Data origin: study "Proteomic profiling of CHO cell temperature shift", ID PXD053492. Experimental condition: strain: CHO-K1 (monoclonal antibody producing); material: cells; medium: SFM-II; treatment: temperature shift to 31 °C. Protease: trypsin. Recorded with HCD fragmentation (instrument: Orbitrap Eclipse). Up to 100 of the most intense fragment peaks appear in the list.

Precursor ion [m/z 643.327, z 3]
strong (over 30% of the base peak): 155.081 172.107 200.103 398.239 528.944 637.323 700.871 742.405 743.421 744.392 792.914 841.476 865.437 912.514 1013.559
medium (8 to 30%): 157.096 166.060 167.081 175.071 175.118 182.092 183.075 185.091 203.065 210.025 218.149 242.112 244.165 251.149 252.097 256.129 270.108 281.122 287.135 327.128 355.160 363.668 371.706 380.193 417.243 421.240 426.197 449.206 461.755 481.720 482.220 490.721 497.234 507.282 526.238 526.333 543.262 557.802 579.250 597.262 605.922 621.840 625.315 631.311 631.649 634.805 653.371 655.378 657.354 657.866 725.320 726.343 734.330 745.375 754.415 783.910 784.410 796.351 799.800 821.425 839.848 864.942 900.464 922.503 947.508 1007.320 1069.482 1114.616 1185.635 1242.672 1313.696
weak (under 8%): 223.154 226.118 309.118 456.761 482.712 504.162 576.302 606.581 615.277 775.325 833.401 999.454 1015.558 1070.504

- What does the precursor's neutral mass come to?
  First m/z − 1.00728, then × 3: 1926.959 Da.

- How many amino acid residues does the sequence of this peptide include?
  21 residues.

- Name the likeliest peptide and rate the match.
  QASGPSSAGATTAVSEKPGPK, 99%

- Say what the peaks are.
  155.08 = internal GP | 157.10 = internal PS-CO | 167.08 = internal PS-H2O | 172.11 = a2 | 175.07 = internal SS | 182.09 = b2-H2O | 183.08 = b2-NH3 | 185.09 = internal PS | 200.10 = b2 | 242.11 = internal SGP | 244.17 = y2 | 270.11 = b3-NH3 | 287.14 = b3 | 327.13 = b4-NH3 | 371.71 = y7++ | 398.24 = y4 | 421.24 = y8++ | 456.76 = y9++ | 507.28 = y10++ | 526.33 = y5 | 557.80 = y11++ | 597.26 = b7-H2O | 615.28 = b7 | 621.84 = y13++ | 637.32 = parent-H2O+++ | 655.38 = y6 | 657.35 = y14++ | 700.87 = y15++ | 725.32 = b9-H2O | 742.41 = y7 | 744.39 = y16++ | 783.91 = y17-H2O++ | 784.41 = y17-NH3++ | 792.91 = y17++ | 796.35 = b10-H2O | 821.43 = y18++ | 841.48 = y8 | 864.94 = y19++ | 865.44 = y19++ isotope | 900.46 = y20++ | 912.51 = y9 | 999.45 = b12-NH3 | 1013.56 = y10 | 1069.48 = b13-H2O | 1114.62 = y11 | 1185.64 = y12 | 1242.67 = y13 | 1313.70 = y14

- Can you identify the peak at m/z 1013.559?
  The ion at m/z 1013.559 is y10, corresponding to the last 10 residues (TAVSEKPGPK), charge 1+.